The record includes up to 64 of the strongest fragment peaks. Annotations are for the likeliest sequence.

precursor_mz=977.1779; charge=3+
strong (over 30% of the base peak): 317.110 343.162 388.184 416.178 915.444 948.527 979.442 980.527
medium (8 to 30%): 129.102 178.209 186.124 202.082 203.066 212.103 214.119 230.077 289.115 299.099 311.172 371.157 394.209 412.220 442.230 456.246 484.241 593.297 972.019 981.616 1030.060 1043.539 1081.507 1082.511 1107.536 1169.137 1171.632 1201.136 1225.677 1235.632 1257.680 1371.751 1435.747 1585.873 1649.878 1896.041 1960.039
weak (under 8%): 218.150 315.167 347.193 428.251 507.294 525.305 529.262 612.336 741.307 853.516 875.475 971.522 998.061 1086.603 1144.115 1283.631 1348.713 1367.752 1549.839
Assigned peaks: y2 at 218.150 | y3 at 347.193 | y5 at 593.297 | y9 at 979.442 | y10 at 1107.536 | y11 at 1235.632 | y12 at 1348.713 | y13 at 1435.747 | y15 at 1649.878 | y18 at 1960.039 | y18 2+ at 980.527 | y19 2+ at 1030.060 | y20 2+ at 1086.603 | y21 2+ at 1144.115 | y22 2+ at 1201.136 | y23 2+ at 1257.680 | b2 at 203.066 | b3 at 317.110 | b4 at 416.178 | b5 at 529.262 | y1-H2O at 129.102 | y4-H2O at 428.251 | y9-CH4SO at 915.444 | y10-CH4SO at 1043.539 | y11-CH4SO at 1171.632 | y13-CH4SO at 1371.751 | y15-CH4SO at 1585.873 | y18-CH4SO at 1896.041 | y18-CH4SO 2+ at 948.527 | y18-NH3 2+ at 972.019 | y19-CH4SO 2+ at 998.061 | y22-CH4SO 2+ at 1169.137 | y23-CH4SO 2+ at 1225.677 | b3-H2O at 299.099 | b7-NH3 at 741.307 | a3 at 289.115 | a4 at 388.184 | internal NV-CO at 186.124 | internal SN at 202.082 | internal PN at 212.103 | internal NV at 214.119 | internal ND at 230.077 | internal VPN at 311.172 | internal NVT at 315.167 | internal IND at 343.162 | internal PNVT at 412.220 | internal VIND at 442.230 | internal INDL at 456.246 | internal PNVTL at 525.305 | internal PNVTLS at 612.336
Proposed sequence: DSNVINDLVPNVTLSLKKPSSDM(ox)VEAK [firm, 99%]
Chemical formula: C125H213N33O45S | Theoretical neutral mass: 2928.5114 Da | Precursor mass error: +0.2 ppm | Explained intensity: 88% | Bond coverage: 17 of 26 | Order not fixed by the main ion series: D1-S2, P10-V12, T13-L14, P19-D22, M23-V24, A26-K27

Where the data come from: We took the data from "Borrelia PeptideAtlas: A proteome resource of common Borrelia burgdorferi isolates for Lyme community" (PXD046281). Material from Borreliella burgdorferi was analysed. Sample conditions: run type: fraction series; strain: B31-5A4; extract: total proteome, high pH reversed-phase fractionation; fraction: fraction 8.